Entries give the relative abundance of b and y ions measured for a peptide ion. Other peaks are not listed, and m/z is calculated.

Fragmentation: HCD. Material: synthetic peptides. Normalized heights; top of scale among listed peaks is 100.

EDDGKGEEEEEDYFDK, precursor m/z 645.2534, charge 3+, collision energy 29
147.113 30 y1
245.077 12 b2
262.140 65 y2
409.208 74 y3
572.271 62 y4
687.298 85 y5
695.270 19 y11(2+)
731.284 4 b7
759.318 6 y12(2+)
787.828 14 y13(2+)
816.341 100 y6
845.342 31 y14(2+)
902.855 17 y15(2+)
945.384 73 y7
989.369 5 b9
1074.426 22 y8
1203.469 4 y9
1389.533 10 y11

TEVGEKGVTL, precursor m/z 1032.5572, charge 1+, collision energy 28
231.098 10 b2
330.166 6 b3
387.187 9 b4
516.230 25 b5
517.334 37 y5
644.325 20 b6
646.377 6 y6
701.346 42 b7
703.398 20 y7
800.415 100 b8
802.467 20 y8
901.463 32 b9

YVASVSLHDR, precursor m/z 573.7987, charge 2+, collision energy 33
175.119 18 y1
263.139 39 b2
290.146 4 y2
314.164 1 y5(2+)
334.176 8 b3
363.698 3 y6(2+)
407.214 6 y7(2+)
421.208 4 b4
427.205 9 y3
442.733 15 y8(2+)
492.267 6 y9(2+)
540.289 8 y4
627.321 33 y5
726.389 16 y6
813.421 33 y7
884.458 100 y8
972.479 1 b9
983.527 5 y9

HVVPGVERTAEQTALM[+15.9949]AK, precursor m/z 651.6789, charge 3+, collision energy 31
147.113 12 y1
218.150 7 y2
237.135 63 b2
336.203 31 b3
365.185 8 y3
478.269 3 y4
549.307 3 y5
588.312 3 b11(2+)
652.341 100 b12(2+)
702.865 3 b13(2+)
738.384 13 b14(2+)
778.413 15 y7
794.926 3 b15(2+)
809.417 80 y15(2+)
858.951 60 y16(2+)
908.485 16 y17(2+)

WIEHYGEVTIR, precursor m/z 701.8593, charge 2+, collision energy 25
175.119 14 y1
288.203 3 y2
300.171 25 b2
389.251 6 y3
429.213 13 b3
487.756 61 y8(2+)
488.319 14 y4
552.278 100 y9(2+)
566.272 24 b4
608.820 33 y10(2+)
617.362 4 y5
674.383 69 y6
729.336 22 b5
837.446 71 y7
915.400 3 b7
974.505 43 y8
1014.468 4 b8
1103.548 61 y9
1228.600 3 b10

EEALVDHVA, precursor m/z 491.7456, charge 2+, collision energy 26
189.123 2 y2
259.092 20 b2
270.642 1 y5(2+)
326.182 13 y3
327.184 11 y6(2+)
330.130 11 b3
362.703 3 y7(2+)
397.688 1 b7(2+)
427.224 1 y8(2+)
441.209 52 y4
443.214 2 b4
447.222 1 b8(2+)
540.278 100 y5
542.282 1 b5
653.362 31 y6
724.399 44 y7
794.368 2 b7
853.441 2 y8

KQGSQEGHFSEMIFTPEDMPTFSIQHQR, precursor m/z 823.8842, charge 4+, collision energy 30
175.119 19 y1
257.161 5 b2
303.178 12 y2
384.709 5 y6(2+)
426.702 15 b8(2+)
440.236 18 y3
458.243 9 y7(2+)
500.236 12 b9(2+)
529.252 5 y13(3+)
543.752 10 b10(2+)
557.294 49 y9(2+)
568.295 25 y4
608.273 47 b11(2+)
622.814 11 y10(2+)
658.315 5 b6
673.793 50 b12(2+)
680.327 7 y11(2+)
681.379 21 y5
715.337 8 b7
730.335 41 b13(2+)
744.849 6 y12(2+)
768.411 39 y6
793.375 43 y13(2+)
803.870 22 b14(2+)
843.899 11 y14(2+)
852.396 14 b8
854.393 25 b15(2+)
915.480 33 y7
917.433 14 y15(2+)
999.464 13 b9
1016.527 27 y8
1024.955 9 b18(2+)
1055.478 5 y27(3+)
1090.475 6 b19(2+)
1113.580 100 y9
1147.533 5 y19(2+)
1215.539 7 b11
1244.620 12 y10
1359.647 7 y11
1585.743 12 y13

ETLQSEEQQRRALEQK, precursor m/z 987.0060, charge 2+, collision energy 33
231.098 13 b2
578.831 51 y9(2+)
588.335 17 y5
643.352 58 y10(2+)
693.342 21 b11(2+)
744.436 17 y6
751.390 13 y12(2+)
785.403 12 b13(2+)
849.924 100 b14(2+)
913.953 90 b15(2+)
922.485 84 y15(2+)

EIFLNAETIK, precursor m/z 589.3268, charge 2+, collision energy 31
147.113 23 y1
243.134 39 b2
260.197 7 y2
361.245 15 y3
390.202 10 b3
394.729 3 y7(2+)
468.263 13 y8(2+)
490.287 13 y4
561.324 25 y5
675.367 100 y6
688.366 8 b6
788.451 60 y7
935.520 90 y8

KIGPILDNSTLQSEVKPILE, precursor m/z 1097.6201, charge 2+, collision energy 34
148.060 13 y1
242.186 5 b2
261.145 62 y2
299.208 8 b3
374.229 5 y3
471.281 100 y4
509.345 9 b5
599.376 45 y5
622.429 20 b6
640.864 7 b12(2+)
684.380 10 b13(2+)
737.456 29 b7
851.499 9 b8
911.009 22 b17(2+)
938.531 8 b9
1039.578 27 b10
1152.662 24 b11
1280.721 14 b12
1496.796 9 b14

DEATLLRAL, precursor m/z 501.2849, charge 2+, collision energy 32
132.102 11 y1
245.077 100 b2
316.114 22 b3
359.240 19 y3
472.324 50 y4
585.408 56 y5
686.456 85 y6
757.493 95 y7